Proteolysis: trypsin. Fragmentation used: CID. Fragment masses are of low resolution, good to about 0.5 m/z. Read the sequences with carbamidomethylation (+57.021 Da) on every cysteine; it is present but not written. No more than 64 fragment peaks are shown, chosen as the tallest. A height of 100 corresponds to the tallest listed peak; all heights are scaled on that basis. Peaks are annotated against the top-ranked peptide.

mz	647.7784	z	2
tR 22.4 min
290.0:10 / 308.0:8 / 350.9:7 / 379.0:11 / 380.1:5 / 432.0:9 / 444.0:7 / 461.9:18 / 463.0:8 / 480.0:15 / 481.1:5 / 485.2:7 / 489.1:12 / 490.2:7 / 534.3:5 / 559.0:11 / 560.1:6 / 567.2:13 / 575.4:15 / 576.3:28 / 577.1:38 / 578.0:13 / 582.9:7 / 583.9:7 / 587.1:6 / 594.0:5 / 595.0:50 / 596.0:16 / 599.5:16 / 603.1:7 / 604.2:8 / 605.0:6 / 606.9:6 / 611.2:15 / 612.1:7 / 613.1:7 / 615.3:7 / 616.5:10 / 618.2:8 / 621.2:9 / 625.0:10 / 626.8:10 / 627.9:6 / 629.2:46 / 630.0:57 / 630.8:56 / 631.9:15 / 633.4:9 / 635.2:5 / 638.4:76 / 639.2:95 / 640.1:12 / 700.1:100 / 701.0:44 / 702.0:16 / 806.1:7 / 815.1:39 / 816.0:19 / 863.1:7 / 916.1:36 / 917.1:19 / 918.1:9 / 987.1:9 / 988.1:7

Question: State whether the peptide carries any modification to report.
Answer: Negative.

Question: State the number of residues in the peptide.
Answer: It has 12 residues.

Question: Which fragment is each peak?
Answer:
m/z 290.0: b3-H2O
m/z 308.0: b3
m/z 379.0: b4
m/z 432.0: y3
m/z 461.9: b5-H2O
m/z 480.0: b5
m/z 481.1: b5 M+1
m/z 489.1: y4
m/z 577.1: b6-H2O
m/z 578.0: b6-H2O M+1
m/z 595.0: b6
m/z 596.0: b6 M+1
m/z 603.1: y5
m/z 638.4: prec-H2O 2+
m/z 700.1: y6
m/z 701.0: y6 M+1
m/z 806.1: b8
m/z 815.1: y7
m/z 816.0: y7 M+1
m/z 863.1: b9
m/z 916.1: y8
m/z 917.1: y8 M+1

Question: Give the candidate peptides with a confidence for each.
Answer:
* GSYATDPNGPCR: firm